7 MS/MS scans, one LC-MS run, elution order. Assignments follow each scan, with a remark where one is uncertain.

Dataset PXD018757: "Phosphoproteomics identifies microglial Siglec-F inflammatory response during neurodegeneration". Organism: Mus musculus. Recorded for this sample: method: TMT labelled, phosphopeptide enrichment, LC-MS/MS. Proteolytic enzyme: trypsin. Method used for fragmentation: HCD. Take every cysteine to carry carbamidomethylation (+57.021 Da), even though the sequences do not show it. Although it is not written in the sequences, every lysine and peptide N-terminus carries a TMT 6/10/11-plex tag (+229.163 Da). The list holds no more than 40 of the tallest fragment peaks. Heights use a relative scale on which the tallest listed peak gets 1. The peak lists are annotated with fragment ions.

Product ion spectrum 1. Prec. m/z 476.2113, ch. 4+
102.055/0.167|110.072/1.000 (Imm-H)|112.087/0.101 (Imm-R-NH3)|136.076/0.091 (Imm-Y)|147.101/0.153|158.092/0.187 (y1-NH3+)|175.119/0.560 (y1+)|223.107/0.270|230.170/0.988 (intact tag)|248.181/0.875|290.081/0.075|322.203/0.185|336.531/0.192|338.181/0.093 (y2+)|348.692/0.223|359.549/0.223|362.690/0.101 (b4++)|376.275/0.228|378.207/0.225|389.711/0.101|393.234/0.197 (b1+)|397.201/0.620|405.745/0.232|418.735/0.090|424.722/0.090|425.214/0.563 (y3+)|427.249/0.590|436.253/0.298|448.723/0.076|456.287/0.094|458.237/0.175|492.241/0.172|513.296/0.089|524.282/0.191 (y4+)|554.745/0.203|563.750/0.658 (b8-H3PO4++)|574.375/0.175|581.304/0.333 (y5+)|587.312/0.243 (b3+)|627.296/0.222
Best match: YHGHS(+79.97)MSDPGVSYR, uncertain; else YHGHSMS(+79.97)DPGVSYR, uncertain
The peaks do not settle the modification site.

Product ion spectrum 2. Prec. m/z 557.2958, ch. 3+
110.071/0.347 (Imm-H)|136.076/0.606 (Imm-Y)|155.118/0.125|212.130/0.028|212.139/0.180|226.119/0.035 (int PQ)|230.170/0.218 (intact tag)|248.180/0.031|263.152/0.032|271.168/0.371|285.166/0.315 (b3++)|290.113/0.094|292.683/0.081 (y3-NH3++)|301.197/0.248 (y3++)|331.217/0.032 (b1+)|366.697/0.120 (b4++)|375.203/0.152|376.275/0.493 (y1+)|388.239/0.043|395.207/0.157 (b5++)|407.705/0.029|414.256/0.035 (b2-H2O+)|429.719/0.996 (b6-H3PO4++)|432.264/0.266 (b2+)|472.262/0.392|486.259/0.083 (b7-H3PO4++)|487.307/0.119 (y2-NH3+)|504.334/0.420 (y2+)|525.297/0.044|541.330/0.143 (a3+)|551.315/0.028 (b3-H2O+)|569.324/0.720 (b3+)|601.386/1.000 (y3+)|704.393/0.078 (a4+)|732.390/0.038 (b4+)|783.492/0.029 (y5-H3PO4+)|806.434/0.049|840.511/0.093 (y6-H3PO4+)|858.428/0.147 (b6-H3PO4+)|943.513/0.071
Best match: TTHYGS(+79.97)LPQK, secure
Monoisotopic mass: 1668.8642 Da | Precursor error: +0.8 ppm

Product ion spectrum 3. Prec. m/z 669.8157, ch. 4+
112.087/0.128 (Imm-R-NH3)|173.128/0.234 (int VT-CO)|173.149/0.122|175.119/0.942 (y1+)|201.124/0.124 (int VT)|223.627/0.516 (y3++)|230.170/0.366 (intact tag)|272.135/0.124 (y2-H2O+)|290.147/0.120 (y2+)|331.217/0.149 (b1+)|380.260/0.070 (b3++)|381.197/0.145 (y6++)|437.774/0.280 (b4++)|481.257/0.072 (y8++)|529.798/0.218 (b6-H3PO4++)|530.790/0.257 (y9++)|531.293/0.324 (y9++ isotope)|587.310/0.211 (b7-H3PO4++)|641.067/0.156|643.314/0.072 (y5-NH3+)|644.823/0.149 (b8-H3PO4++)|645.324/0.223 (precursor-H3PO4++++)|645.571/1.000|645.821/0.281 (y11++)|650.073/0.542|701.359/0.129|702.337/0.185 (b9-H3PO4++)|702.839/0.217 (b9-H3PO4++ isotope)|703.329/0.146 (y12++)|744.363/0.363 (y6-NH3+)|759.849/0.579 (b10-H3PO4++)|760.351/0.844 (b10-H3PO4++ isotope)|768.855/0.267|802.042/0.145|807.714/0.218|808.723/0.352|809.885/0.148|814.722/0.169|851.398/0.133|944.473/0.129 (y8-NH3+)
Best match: TAKDS(+79.97)DDDDDVTVTVDRDR, secure
Monoisotopic mass: 2675.2329 Da | Precursor error: +0.3 ppm

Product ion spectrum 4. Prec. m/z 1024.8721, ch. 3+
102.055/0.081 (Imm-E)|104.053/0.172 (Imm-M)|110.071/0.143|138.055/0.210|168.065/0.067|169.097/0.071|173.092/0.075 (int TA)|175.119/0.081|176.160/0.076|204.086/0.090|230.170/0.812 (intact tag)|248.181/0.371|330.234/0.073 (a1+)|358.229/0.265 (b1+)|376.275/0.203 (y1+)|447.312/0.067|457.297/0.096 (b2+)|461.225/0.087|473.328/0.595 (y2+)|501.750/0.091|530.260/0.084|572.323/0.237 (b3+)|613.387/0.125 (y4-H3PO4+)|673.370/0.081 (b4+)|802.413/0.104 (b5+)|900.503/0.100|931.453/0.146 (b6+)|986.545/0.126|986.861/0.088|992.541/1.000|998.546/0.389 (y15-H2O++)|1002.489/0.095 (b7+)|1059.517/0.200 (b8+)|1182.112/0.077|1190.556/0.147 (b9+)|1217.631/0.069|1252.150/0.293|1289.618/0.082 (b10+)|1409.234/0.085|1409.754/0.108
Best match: QVDTEEAGMVTAATASNVKAS(+79.97)PK, probable
Monoisotopic mass: 3071.5819 Da | Precursor error: +4.1 ppm

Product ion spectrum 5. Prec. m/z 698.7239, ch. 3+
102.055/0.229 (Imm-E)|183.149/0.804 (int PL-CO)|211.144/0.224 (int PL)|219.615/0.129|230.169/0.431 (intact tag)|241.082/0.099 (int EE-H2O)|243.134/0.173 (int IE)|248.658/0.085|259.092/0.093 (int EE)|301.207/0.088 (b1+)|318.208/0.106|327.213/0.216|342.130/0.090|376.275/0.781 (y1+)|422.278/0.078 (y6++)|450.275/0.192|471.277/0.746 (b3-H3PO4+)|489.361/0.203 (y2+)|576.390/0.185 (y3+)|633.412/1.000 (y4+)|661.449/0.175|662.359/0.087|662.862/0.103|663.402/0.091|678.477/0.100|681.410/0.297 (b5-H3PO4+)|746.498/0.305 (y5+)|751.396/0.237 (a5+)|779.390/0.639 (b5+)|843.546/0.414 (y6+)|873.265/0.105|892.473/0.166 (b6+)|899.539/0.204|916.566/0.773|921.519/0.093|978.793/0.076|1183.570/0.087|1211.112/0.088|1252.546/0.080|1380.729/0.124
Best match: ATS(+79.97)PLIEETPIGSIK, probable; else AT(+79.97)SPLIEETPIGSIK, outside chance
The peaks do not settle the modification site.
Monoisotopic mass: 2093.1427 Da | Precursor error: +3.4 ppm

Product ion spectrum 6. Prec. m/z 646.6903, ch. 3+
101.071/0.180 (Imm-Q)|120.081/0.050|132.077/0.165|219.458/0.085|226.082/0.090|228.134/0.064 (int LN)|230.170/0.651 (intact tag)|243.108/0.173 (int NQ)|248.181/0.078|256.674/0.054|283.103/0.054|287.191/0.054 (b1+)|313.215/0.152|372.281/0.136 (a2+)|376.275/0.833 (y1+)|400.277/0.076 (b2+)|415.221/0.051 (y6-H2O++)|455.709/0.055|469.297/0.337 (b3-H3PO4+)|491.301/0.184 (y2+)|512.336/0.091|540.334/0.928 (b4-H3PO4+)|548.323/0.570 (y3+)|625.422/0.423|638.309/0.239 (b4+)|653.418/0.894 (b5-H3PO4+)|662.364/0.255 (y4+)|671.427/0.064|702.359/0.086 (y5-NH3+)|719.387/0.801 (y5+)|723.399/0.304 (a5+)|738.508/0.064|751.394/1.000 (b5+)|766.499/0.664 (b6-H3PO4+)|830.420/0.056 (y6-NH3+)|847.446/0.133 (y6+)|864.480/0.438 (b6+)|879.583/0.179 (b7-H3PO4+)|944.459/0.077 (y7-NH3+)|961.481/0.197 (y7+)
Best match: GIS(+79.97)ALLLNQGNGDK, secure
Monoisotopic mass: 1937.0389 Da | Precursor error: +5.2 ppm

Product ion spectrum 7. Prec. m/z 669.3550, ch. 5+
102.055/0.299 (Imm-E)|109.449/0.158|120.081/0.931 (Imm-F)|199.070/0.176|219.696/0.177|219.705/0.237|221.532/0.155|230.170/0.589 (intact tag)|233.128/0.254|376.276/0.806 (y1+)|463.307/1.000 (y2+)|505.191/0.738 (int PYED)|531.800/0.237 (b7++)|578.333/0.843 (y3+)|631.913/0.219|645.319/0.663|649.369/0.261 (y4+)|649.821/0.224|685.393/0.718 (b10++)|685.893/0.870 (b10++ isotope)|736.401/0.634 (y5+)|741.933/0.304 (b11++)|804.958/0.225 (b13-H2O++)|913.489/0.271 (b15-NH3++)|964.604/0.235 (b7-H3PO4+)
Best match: VLS(+79.97)PLRSPPLLGSESPYEDFLSADSK, favoured; else VLSPLRS(+79.97)PPLLGSESPYEDFLSADSK, outside chance
The peaks do not settle the modification site.